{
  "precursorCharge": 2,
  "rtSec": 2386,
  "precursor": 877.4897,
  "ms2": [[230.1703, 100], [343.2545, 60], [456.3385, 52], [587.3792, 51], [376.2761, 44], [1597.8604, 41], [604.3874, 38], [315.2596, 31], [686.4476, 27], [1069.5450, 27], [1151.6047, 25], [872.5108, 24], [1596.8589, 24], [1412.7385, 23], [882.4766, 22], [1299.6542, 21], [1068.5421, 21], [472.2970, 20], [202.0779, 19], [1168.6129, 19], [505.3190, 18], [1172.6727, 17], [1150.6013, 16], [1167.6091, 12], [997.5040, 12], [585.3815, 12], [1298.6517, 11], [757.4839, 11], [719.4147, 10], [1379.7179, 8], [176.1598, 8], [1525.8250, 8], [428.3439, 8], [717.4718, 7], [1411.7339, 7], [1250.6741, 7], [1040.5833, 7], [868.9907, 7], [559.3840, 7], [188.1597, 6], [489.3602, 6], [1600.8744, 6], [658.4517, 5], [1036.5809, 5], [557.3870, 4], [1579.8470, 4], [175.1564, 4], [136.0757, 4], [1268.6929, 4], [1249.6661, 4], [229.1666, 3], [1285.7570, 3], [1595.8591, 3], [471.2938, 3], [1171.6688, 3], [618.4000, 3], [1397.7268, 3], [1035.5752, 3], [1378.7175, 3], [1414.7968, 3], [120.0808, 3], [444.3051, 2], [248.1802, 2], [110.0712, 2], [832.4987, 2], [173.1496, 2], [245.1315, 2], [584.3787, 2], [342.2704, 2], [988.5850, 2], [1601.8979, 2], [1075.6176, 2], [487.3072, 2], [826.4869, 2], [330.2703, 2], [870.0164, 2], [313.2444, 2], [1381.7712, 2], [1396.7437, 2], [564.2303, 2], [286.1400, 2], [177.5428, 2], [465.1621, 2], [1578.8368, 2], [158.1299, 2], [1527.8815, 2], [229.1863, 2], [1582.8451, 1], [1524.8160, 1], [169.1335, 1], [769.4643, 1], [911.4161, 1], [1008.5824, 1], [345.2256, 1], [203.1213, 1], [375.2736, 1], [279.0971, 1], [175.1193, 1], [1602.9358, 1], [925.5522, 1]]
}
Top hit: (tmt)-LLMVADYDVEK(tmt), confident
Modified residues: a TMT 6/10/11-plex tag on the N-terminus and a TMT 6/10/11-plex tag on K11
Formula: C74[13C]8H134N14[15N]2O23S
Calculated monoisotopic mass: 1752.9738 Da
Backbone bonds with an ion: 10 of 10
Peaks accounted for:
m/z 230.1703: whole tag
m/z 343.2545: b1+
m/z 456.3385: b2+
m/z 587.3792: b3+
m/z 376.2761: y1+
m/z 604.3874: y3+
m/z 315.2596: a1+
m/z 686.4476: b4+
m/z 1069.5450: y7+ 13C
m/z 872.5108: b6+
m/z 882.4766: y5+
m/z 1068.5421: y7+
m/z 505.3190: y2+
m/z 1150.6013: b8+
m/z 1167.6091: y8+
m/z 997.5040: y6+
m/z 1298.6517: y9+
m/z 757.4839: b5+
m/z 719.4147: y4+
m/z 428.3439: a2+
m/z 1411.7339: y10+
m/z 559.3840: a3+
m/z 658.4517: a4+
m/z 136.0757: immonium Y
m/z 1249.6661: b9+
m/z 1035.5752: b7+
m/z 1378.7175: b10+
m/z 245.1315: internal LM
m/z 487.3072: y2-H2O+
m/z 286.1400: internal VAD
m/z 465.1621: internal ADYD
m/z 279.0971: internal DY

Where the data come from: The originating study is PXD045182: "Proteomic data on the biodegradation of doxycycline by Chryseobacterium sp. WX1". Taxon: Chryseobacterium sp. P567. Experimental condition: strain: WX1; material: cells; time: 24 h; medium: doxycycline degradation medium. The sample was digested using trypsin. Precursors were fragmented using HCD; instrument: Orbitrap Exploris 480.